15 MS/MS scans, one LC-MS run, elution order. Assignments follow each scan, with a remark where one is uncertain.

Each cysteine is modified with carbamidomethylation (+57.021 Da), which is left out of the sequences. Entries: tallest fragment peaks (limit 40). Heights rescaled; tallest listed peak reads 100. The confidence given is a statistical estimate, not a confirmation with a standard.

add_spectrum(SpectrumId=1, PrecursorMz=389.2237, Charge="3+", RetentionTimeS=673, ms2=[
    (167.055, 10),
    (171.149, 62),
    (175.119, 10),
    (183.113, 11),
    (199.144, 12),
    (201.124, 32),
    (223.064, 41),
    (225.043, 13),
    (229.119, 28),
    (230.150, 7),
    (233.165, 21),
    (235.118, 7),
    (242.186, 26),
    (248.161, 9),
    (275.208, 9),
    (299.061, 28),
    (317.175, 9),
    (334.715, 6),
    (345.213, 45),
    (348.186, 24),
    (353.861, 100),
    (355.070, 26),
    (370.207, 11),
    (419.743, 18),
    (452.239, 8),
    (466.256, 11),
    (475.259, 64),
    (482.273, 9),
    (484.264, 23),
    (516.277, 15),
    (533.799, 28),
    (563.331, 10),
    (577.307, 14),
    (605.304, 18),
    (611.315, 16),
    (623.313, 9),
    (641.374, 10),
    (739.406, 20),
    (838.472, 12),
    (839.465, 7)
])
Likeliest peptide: VVEVKEHPTK
Match confidence: near certain
Also possible: none in contention
Mass error: -0.9 ppm
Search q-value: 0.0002
Source protein: Phenylalanine--tRNA ligase beta subunit (pheT, O67620)
Assignments: a2 = 171.15, b2 = 199.14, internal VE-CO = 201.12, internal VE = 229.12, y2-H2O = 230.15, internal HP = 235.12, y2 = 248.16, y3 = 345.21, y6^2 = 370.21, y7^2 = 419.74, y8-H2O^2 = 475.26, y4 = 482.27, y8^2 = 484.26, y9^2 = 533.80, y5 = 611.32, y6 = 739.41, y7 = 838.47

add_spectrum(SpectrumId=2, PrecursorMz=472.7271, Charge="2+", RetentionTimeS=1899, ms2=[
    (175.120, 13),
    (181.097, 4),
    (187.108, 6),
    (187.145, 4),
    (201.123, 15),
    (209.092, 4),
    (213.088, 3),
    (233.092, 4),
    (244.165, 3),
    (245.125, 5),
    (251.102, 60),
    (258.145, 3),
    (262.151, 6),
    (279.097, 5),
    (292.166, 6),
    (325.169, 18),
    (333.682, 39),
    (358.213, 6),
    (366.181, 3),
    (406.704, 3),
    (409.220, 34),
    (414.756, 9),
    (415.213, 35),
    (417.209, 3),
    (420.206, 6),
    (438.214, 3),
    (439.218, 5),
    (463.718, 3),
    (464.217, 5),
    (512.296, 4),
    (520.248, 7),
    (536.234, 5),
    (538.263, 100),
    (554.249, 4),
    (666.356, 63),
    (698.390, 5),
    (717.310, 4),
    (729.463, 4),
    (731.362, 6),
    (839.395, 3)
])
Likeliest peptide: DYKEFSR
Match confidence: near certain
Also possible: none in contention
Mass error: -0.3 ppm
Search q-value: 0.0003
Source protein: Glutamate synthase [NADPH] large chain (gltB, O67512)
Assignments: y1 = 175.12, y2-NH3 = 245.13, a2 = 251.10, internal KE = 258.15, y2 = 262.15, b2 = 279.10, internal YK = 292.17, y5-NH3^2 = 325.17, y5^2 = 333.68, y6-NH3^2 = 406.70, y3 = 409.22, y6^2 = 415.21, precursor-H2O^2 = 463.72, precursor-NH3^2 = 464.22, y4-H2O = 520.25, b4 = 536.23, y4 = 538.26, y5 = 666.36

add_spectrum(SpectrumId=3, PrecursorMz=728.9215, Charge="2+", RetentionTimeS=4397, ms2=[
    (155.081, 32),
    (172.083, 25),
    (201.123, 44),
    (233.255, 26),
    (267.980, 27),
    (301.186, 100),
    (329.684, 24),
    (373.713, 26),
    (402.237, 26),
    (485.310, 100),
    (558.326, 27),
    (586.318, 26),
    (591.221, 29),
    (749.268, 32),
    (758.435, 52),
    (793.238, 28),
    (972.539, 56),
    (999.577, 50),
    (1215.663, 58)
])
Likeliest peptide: KLSEGAISSVPQLK
Match confidence: very likely
Also possible: none in contention
Mass error: -0.9 ppm
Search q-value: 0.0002
Source protein: FAD dependent oxidoreductase domain-containing protein (aq_707, O66924)
Assignments: internal LS = 201.12, y4 = 485.31, a6 = 558.33, b6 = 586.32, y7 = 758.44, b10 = 972.54, y10 = 999.58, y12 = 1215.66

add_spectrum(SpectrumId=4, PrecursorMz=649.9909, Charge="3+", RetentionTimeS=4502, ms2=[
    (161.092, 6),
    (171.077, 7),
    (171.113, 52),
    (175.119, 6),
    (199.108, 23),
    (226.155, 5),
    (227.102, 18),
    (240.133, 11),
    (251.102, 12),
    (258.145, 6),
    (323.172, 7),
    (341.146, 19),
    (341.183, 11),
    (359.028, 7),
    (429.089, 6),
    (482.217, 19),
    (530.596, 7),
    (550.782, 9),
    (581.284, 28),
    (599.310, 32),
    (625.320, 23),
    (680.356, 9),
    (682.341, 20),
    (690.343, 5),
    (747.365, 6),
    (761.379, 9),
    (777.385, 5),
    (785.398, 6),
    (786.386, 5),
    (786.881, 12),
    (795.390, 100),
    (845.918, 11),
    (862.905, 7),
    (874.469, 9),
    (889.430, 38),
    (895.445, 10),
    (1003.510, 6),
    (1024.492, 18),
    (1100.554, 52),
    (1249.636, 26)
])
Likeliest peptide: GISTPENPKENTVVFCR
Match confidence: near certain
Also possible: none in contention
Mass error: -0.6 ppm
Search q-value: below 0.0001
Source protein: UDP-3-O-acylglucosamine N-acyltransferase (lpxD, O66817)
Assignments: b2 = 171.11, y1 = 175.12, internal PK = 226.16, internal PE = 227.10, b3-H2O = 240.13, b3 = 258.15, internal PEN = 341.15, b4-H2O = 341.18, y3 = 482.22, y4 = 581.28, y10^2 = 625.32, y5 = 680.36, y11^2 = 682.34, y13-H2O^2 = 786.39, y13-NH3^2 = 786.88, y13^2 = 795.39, y14^2 = 845.92, y15^2 = 889.43, y7 = 895.45, y8 = 1024.49, y10 = 1249.64
Probably mixed in: TPPELASDIAER (2+, m/z 649.83): b2 = 199.11, y6 = 690.34, y7 = 761.38, y9 = 1003.51, y10 = 1100.55

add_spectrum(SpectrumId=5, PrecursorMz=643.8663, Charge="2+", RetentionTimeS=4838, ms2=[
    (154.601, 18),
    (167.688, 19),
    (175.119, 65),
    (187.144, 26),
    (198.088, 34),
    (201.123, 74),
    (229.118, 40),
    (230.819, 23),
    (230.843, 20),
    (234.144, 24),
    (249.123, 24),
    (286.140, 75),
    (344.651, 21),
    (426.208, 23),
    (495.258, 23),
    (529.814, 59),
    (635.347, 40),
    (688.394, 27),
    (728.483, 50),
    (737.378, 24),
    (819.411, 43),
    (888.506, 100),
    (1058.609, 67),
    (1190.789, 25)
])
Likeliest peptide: DLGLCQVVVKR
Match confidence: near certain
Also possible: none in contention
Mass error: +0.3 ppm
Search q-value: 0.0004
Source protein: Thiol:disulfide interchange protein (dsbC, O67863)
Assignments: y1 = 175.12, a2 = 201.12, b2 = 229.12, b3 = 286.14, y9^2 = 529.81, precursor-NH3^2 = 635.35, y6 = 728.48, y7 = 888.51, y9 = 1058.61

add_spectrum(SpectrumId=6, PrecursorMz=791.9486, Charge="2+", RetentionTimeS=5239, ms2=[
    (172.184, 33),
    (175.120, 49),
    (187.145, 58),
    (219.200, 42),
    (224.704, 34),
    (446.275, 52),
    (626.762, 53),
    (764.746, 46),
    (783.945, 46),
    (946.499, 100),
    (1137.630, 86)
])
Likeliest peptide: RGPVATVIVEDGTLR
Match confidence: toss-up
Also possible: none in contention
Assignments: y1 = 175.12, y4 = 446.28, b11 = 1137.63

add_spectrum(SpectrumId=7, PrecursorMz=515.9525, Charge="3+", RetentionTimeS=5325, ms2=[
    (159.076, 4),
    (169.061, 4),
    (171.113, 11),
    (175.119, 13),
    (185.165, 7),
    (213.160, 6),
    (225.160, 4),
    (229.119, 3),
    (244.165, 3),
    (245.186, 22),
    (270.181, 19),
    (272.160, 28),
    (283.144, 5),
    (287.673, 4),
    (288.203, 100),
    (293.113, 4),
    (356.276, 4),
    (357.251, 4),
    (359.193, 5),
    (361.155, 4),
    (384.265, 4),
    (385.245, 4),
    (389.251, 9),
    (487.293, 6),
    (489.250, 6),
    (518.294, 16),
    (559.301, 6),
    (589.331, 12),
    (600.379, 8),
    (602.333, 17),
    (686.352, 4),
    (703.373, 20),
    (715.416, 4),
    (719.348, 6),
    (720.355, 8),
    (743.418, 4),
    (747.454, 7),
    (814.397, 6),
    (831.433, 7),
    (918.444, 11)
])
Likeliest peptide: KLSCILQNAETIR
Match confidence: near certain
Also possible: none in contention
Mass error: +0.8 ppm
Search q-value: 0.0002
Source protein: 3-dehydroquinate synthase homolog (aq_1922, O67751)
Assignments: y1 = 175.12, b2-NH3 = 225.16, y2 = 288.20, internal LSC = 361.16, y3 = 389.25, b4 = 489.25, y4 = 518.29, y5 = 589.33, b5 = 602.33, y6-NH3 = 686.35, y6 = 703.37, b6 = 715.42, y7 = 831.43

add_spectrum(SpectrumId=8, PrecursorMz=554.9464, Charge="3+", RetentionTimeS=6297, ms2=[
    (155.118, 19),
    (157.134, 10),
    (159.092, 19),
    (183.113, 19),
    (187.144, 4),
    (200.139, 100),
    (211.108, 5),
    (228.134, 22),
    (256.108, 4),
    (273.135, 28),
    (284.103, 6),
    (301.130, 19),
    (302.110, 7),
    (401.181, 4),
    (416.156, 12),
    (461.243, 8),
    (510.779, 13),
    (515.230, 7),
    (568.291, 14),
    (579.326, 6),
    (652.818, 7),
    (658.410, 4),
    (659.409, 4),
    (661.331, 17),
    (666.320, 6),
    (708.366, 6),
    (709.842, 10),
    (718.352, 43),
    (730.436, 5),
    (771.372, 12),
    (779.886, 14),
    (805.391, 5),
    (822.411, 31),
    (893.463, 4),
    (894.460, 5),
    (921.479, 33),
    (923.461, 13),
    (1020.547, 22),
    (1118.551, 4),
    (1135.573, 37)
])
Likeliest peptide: NINWDVVNERFEK
Match confidence: near certain
Also possible: none in contention
Mass error: +0.7 ppm
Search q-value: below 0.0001
Source protein: Superoxide dismutase [Fe] (sodB, O67470)
Assignments: imm. W = 159.09, a2 = 200.14, b2-NH3 = 211.11, b2 = 228.13, internal NW-CO = 273.14, internal NW = 301.13, internal WDV = 401.18, internal NWD = 416.16, y7^2 = 461.24, y8^2 = 510.78, y9^2 = 568.29, y4 = 579.33, y10-NH3^2 = 652.82, y10^2 = 661.33, y5 = 708.37, y11-NH3^2 = 709.84, y11^2 = 718.35, y6-NH3 = 805.39, y6 = 822.41, y7 = 921.48, y8 = 1020.55, y9-NH3 = 1118.55, y9 = 1135.57

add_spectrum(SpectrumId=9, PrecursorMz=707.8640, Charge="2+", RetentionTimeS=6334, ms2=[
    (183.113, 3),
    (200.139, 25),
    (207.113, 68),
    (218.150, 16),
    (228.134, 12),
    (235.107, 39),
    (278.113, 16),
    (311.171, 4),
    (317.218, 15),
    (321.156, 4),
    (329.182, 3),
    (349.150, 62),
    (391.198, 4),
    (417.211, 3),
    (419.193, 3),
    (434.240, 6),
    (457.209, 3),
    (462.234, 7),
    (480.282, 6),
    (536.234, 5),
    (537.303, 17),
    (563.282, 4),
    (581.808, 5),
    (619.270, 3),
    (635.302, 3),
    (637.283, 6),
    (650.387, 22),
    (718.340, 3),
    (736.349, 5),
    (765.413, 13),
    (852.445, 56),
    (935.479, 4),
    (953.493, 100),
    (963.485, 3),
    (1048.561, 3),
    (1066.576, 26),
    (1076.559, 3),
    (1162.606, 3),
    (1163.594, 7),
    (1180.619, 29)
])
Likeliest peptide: AYNLTSDLGYVAK
Match confidence: near certain
Also possible: none in contention
Mass error: -0.4 ppm
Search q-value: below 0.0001
Source protein: Probable DNA ligase (lig, O67398)
Assignments: y2-H2O = 200.14, a2 = 207.11, y2 = 218.15, internal NL = 228.13, b2 = 235.11, internal YN = 278.11, internal NLT-H2O = 311.17, y3 = 317.22, a3 = 321.16, internal NLT = 329.18, b3 = 349.15, internal YNL = 391.20, a4 = 434.24, b4 = 462.23, y4 = 480.28, y5 = 537.30, b5 = 563.28, y11-H2O^2 = 581.81, y6 = 650.39, y7 = 765.41, y8 = 852.45, y9-H2O = 935.48, y9 = 953.49, y10-H2O = 1048.56, y10 = 1066.58, y11-H2O = 1162.61, y11-NH3 = 1163.59, y11 = 1180.62

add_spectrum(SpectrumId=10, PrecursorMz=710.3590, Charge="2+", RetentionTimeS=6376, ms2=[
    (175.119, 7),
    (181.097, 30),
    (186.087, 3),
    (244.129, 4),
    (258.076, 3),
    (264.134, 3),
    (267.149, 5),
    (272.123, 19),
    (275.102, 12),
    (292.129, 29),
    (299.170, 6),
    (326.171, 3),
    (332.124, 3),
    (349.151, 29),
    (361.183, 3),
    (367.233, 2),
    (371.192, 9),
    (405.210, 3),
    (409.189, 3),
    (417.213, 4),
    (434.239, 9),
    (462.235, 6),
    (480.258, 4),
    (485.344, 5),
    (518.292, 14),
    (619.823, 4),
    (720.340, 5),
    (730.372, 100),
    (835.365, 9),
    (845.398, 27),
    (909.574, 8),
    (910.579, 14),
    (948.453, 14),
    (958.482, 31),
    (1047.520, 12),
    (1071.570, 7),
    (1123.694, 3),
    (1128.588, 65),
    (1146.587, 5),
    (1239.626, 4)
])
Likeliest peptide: YQGLLDPDLTER
Match confidence: near certain
Also possible: none in contention
Mass error: -0.5 ppm
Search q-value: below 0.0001
Source protein: Phosphoglycerate mutase (pgmA, O67797)
Assignments: y1 = 175.12, internal QG = 186.09, a2 = 264.13, b2-NH3 = 275.10, b2 = 292.13, internal QGL = 299.17, internal LDP = 326.17, b3-NH3 = 332.12, b3 = 349.15, y3 = 405.21, a4 = 434.24, b4 = 462.24, y4 = 518.29, y11-H2O^2 = 619.82, y6 = 730.37, y7 = 845.40, y8 = 958.48, y9 = 1071.57, y10 = 1128.59, y11-NH3 = 1239.63
Probably mixed in: DGVVVIDNSSAWR (2+, m/z 709.36): b3 = 272.12, b4 = 371.19, y6 = 720.34, y7 = 835.37, y8 = 948.45, y9 = 1047.52, y10 = 1146.59

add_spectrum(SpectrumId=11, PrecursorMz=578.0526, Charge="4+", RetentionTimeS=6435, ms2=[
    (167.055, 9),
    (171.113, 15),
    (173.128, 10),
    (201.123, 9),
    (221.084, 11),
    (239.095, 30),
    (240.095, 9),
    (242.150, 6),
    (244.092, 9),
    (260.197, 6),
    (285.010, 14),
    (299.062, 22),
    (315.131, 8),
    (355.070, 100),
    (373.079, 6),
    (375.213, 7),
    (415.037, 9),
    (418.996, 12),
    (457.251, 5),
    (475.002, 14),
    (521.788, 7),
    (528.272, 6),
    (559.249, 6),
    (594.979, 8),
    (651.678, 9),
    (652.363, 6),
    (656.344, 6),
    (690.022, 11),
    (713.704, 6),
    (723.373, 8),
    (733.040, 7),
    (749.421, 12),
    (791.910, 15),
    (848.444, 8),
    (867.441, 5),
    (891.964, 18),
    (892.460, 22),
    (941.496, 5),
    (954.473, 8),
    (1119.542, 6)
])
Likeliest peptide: LGADAVSIHVNIGAEGEREMLK
Match confidence: very likely
Also possible: none in contention
Mass error: -1.4 ppm
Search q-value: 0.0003
Source protein: 2-amino-3,7-dideoxy-D-threo-hept-6-ulosonate synthase (aroA', O67506)
Assignments: b2 = 171.11, b3 = 242.15, internal GAD = 244.09, y2 = 260.20, internal GADA = 315.13, y14^3 = 528.27, y16^3 = 594.98, y18^3 = 651.68, y19^3 = 690.02, y20^3 = 713.70, y13^2 = 723.37, y14^2 = 791.91, y15^2 = 848.44, y16^2 = 891.96, y16^2 13C = 892.46, y17^2 = 941.50, y10 = 1119.54

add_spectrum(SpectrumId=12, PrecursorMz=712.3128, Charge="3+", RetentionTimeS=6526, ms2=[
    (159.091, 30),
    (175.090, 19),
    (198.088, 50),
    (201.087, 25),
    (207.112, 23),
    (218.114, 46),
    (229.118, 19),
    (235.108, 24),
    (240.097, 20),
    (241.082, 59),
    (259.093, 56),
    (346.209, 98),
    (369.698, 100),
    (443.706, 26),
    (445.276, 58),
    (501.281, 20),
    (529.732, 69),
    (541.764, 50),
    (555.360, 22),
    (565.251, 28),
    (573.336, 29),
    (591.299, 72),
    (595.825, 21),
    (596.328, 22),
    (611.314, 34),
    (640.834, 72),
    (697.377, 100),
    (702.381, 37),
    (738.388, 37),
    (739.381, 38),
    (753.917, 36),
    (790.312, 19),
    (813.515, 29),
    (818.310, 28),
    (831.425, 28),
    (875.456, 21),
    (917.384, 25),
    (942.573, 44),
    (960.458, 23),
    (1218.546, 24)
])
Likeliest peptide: MAEENGWVEEEEEQVKAQ
Match confidence: near certain
Also possible: none in contention
Mass error: +0.2 ppm
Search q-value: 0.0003
Source protein: Ferredoxin oxidoreductase gamma subunit (forG2, O67231)
Assignments: imm. W = 159.09, a2 = 175.09, y2-NH3 = 201.09, y2 = 218.11, y3 = 346.21, y4 = 445.28, y5 = 573.34, y6 = 702.38, b7 = 818.31, y7 = 831.43, b8 = 917.38, y8 = 960.46, y10 = 1218.55

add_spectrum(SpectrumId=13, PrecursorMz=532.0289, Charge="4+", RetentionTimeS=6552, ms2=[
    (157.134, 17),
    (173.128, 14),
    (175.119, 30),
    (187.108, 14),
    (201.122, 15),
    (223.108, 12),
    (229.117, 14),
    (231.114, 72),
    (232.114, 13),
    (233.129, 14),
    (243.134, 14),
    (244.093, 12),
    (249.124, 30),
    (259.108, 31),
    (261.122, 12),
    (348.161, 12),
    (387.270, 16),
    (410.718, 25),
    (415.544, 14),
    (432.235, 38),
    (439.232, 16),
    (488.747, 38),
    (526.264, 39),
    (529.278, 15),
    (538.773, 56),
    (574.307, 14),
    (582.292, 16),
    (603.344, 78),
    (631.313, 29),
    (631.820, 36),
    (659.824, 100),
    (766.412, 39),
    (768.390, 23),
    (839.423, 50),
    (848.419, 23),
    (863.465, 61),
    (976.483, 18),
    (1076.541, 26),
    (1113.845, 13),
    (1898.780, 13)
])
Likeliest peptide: RKEDGYVIDVSPYSEVLR
Match confidence: very likely
Also possible: none in contention
Mass error: +0.6 ppm
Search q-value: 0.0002
Source protein: tRNA (guanine-N(7)-)-methyltransferase (trmB, O66479)
Assignments: y1 = 175.12, y3 = 387.27, y7^2 = 432.24, b4 = 529.28, b9^2 = 538.77, y5 = 603.34, b11^2 = 631.82, y6 = 766.41, b7 = 848.42, y7 = 863.47, y17-NH3^2 = 976.48, b9 = 1076.54
Probably mixed in: EFGGEVHAEISYTR (3+, m/z 532.26): y3 = 439.23, y4 = 526.26, y6 = 768.39, y7 = 839.42

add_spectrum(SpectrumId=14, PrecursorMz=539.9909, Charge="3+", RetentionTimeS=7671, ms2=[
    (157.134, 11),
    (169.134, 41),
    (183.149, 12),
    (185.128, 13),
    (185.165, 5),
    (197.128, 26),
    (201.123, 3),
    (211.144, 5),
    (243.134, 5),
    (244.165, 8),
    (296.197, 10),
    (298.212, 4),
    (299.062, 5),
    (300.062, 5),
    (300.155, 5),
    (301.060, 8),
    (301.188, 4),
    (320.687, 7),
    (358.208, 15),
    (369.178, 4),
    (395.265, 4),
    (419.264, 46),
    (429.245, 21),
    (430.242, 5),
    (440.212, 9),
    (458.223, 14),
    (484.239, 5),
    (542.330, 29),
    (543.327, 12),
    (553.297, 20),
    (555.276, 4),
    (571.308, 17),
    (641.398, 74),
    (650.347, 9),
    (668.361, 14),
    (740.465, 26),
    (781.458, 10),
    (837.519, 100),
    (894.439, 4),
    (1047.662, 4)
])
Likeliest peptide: LAIEGSPIPVVIAGGPK
Match confidence: near certain
Also possible: none in contention
Mass error: +0.4 ppm
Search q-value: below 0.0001
Source protein: 2-amino-3,7-dideoxy-D-threo-hept-6-ulosonate synthase (aroA', O67506)
Assignments: a2 = 157.13, internal PV-CO = 169.13, internal PI-CO = 183.15, b2 = 185.13, internal PV = 197.13, internal PI = 211.14, internal IE = 243.13, y2 = 244.17, internal PVV = 296.20, b3 = 298.21, internal IEG = 300.16, y3 = 301.19, y4 = 358.21, y9^2 = 419.26, y5 = 429.25, y6 = 542.33, b6-H2O = 553.30, b6 = 571.31, y7 = 641.40, b7-H2O = 650.35, b7 = 668.36, y8 = 740.47, y9 = 837.52, y11 = 1047.66

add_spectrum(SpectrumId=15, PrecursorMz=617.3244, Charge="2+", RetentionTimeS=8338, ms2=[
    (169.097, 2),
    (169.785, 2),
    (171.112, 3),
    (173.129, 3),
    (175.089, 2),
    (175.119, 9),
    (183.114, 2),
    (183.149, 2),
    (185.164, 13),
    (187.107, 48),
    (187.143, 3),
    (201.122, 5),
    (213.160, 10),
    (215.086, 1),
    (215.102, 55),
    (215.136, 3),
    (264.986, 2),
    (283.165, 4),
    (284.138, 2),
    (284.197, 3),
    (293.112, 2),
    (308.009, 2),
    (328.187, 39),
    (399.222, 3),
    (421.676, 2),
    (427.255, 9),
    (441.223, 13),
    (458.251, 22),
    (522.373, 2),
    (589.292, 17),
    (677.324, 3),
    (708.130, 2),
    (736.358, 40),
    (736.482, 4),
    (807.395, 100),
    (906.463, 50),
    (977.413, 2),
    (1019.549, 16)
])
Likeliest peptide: DVLVAFMPWR
Match confidence: near certain
Also possible: none in contention
Mass error: -2.7 ppm
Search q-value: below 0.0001
Source protein: DNA-directed RNA polymerase subunit beta (rpoB, O67762)
Assignments: internal VA = 171.11, y1 = 175.12, internal VL-CO = 185.16, a2 = 187.11, internal VL = 213.16, b2 = 215.10, internal PW = 284.14, internal LVA = 284.20, b3 = 328.19, b4 = 427.26, y3-NH3 = 441.22, y3 = 458.25, y4 = 589.29, y5 = 736.36, y6 = 807.40, y7 = 906.46, y8 = 1019.55

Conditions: Taxonomy: Aquifex aeolicus. Cells lysed, total soluble and membrane proteins solubilised in 5% SDS, trypsin digested on S-Trap micro columns; nano-LC C18 (EASY-spray) on Q Exactive Plus, top-10 data-dependent acquisition, Proteome Discoverer/Sequest search. Conditions of this sample: strain: VF5; material: cells; medium: SME mineral medium with H2/CO2 and thiosulfate; time: late exponential phase; extract: soluble fraction. The peptides result from digestion with trypsin. Fragmentation method: HCD.